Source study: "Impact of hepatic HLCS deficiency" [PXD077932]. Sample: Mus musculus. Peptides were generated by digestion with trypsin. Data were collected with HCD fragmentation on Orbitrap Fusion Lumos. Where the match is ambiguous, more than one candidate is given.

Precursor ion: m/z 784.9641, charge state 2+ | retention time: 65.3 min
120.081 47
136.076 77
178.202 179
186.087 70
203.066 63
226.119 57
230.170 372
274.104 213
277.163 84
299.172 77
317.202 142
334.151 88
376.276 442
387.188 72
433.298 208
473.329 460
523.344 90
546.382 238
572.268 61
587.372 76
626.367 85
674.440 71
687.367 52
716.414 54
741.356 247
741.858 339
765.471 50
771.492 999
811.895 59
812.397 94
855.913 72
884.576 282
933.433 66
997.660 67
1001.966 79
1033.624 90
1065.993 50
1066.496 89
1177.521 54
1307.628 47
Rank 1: SDALGQILPQLGK(tmt)
Chance of being right: 99%
Mods: a TMT 6/10/11-plex tag on K13; Elemental formula: C67[13C]4H122N17[15N]O21; Calculated mass: 1567.9136 Da; Protein: Phosphatidate phosphatase LPIN2 (Lpin2, Q99PI5); Position in protein: 694-706; Order not fixed by the main ion series: S1-D2, G5-Q6
Fragment matches: 186.087 = internal-GQ | 203.066 = b2 | 226.119 = internal-PQ | 230.170 = intact tag | 274.104 = b3 | 299.172 = internal-LGQ | 376.276 = y1 | 387.188 = b4 | 433.298 = y2 | 546.382 = y3 | 572.268 = b6 | 674.440 = y4 | 771.492 = y5 | 884.576 = y6 | 997.660 = y7